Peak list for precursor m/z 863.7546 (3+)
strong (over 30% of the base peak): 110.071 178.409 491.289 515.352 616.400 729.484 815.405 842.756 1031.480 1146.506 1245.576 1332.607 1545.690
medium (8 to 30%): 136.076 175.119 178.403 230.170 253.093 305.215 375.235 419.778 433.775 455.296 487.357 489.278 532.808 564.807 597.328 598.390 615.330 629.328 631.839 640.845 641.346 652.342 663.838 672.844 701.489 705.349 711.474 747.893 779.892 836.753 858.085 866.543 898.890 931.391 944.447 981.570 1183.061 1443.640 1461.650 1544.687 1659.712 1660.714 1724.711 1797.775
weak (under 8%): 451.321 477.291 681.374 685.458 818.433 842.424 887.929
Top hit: (tmtpro)-PITLHDM(ox)ESVDSEYYNSLR (very strong, 99%)
Formula: C106[13C]7H174N26[15N]2O39S
Monoisotopic mass: 2588.2389 Da
Precursor error: +1.2 ppm
Backbone bonds with an ion: 16 of 18
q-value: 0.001
Neutral mass: 2588.242 Da
Ion assignments:
  175.119 y1
  375.235 y3
  489.278 y4
  652.342 y5
  815.405 y6
  944.447 y7
  1031.480 y8
  1146.506 y9
  1245.576 y10
  1332.607 y11
  1461.650 y12
  515.352 b2
  616.400 b3
  729.484 b4
  866.543 b5
  433.775 b5²⁺
  981.570 b6
  491.289 b6²⁺
  564.807 b7²⁺
  629.328 b8²⁺
  672.844 b9²⁺
  779.892 b11²⁺
  887.929 b13²⁺
  1443.640 y12-H2O
  1544.687 y13-CH4SO
  1659.712 y14-CH4SO
  598.390 b3-H2O
  711.474 b4-H2O
  663.838 b9-H2O²⁺
  487.357 a2
  701.489 a4
  842.424 p-CH4SO³⁺
  858.085 p-NH3³⁺
  253.093 internal HD
  110.071 immonium H
  136.076 immonium Y
  305.215 intact tag
  1545.690 y13-CH4SO+i
  1660.714 y14-CH4SO+i

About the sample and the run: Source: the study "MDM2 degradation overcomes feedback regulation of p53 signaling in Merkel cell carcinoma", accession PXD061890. The sample was sourced from Homo sapiens. The digestion used trypsin. Which instrument and fragmentation? Orbitrap Fusion Lumos and HCD.